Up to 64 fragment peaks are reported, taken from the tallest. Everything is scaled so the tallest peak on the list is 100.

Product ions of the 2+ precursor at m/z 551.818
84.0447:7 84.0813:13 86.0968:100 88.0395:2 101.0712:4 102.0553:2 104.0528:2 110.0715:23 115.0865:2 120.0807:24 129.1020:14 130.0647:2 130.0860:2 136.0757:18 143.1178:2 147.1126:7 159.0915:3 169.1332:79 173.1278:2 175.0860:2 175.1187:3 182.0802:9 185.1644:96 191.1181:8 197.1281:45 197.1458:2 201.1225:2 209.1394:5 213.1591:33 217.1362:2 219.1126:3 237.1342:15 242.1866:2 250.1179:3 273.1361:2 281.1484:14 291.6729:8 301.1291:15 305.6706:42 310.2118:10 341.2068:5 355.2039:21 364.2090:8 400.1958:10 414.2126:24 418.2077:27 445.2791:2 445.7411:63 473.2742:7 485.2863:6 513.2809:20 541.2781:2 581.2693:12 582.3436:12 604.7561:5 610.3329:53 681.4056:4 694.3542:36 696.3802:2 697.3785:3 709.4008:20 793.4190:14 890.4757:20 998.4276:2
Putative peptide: LVPVLYHVY
How sure: 0.99
PTMs: none | Calculated mass: 1101.6223 Da | Intensity explained: 77% | Bonds covered: 7 of 8 | From protein: DNA-directed RNA polymerase, mitochondrial (POLRMT, O00411) | Position in protein: 602-610
Interpreted peaks: {"Imm-L/I": 86.10, "Imm-H": 110.07, "Imm-Y": 136.08, "internal-VP-CO": 169.13, "y1+": 182.08, "a2+": 185.16, "internal-VP": 197.13, "internal-HV-CO": 209.14, "b2+": 213.16, "internal-HV": 237.13, "internal-YH-CO": 273.14, "y2+": 281.15, "internal-YH": 301.13, "b3+": 310.21, "y3-H2O+": 400.20, "internal-LYH": 414.21, "y3+": 418.21, "y7++": 445.74, "internal-PVLY": 473.27, "internal-VLYH": 513.28, "y4+": 581.27, "internal-PVLYH": 610.33, "y5+": 694.35, "internal-PVLYHV": 709.40, "y6+": 793.42, "y7+": 890.48}

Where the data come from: The analysed material came from Homo sapiens. Conditions of this sample: method: label-free. These are HCD spectra.